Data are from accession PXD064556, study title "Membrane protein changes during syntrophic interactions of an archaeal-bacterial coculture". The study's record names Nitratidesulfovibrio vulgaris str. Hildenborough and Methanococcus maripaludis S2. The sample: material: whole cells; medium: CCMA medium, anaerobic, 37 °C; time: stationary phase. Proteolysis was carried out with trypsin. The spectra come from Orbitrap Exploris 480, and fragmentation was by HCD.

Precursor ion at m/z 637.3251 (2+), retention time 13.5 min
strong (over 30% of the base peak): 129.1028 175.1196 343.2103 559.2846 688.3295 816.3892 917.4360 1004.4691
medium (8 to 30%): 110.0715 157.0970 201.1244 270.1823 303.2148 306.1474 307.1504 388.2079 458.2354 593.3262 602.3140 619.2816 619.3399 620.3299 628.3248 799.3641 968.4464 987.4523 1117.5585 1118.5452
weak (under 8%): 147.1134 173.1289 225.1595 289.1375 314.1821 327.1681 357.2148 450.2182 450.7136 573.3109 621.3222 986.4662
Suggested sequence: GVISTQETDPAR, probability 0.99
Calculated monoisotopic mass: 1272.6310 Da; Matched intensity: 71%; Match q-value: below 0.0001; Protein match: Carbamoyl phosphate synthase small chain (carA, Q726J4); Taxon: Nitratidesulfovibrio vulgaris; Neutral mass: 1272.636 Da
Matched peaks: {"1004.47": "y9", "343.21": "y3", "129.10": "a2", "688.33": "y6", "917.44": "y8", "816.39": "y7", "559.28": "y5", "175.12": "y1", "270.18": "b3", "157.10": "b2", "1117.56": "y10", "201.12": "int(IS)", "628.32": "prec-H2O^2+", "458.24": "y4", "799.36": "y7-NH3", "357.21": "b4", "986.47": "y9-H2O", "450.22": "y8-H2O^2+", "173.13": "int(IS-CO)"}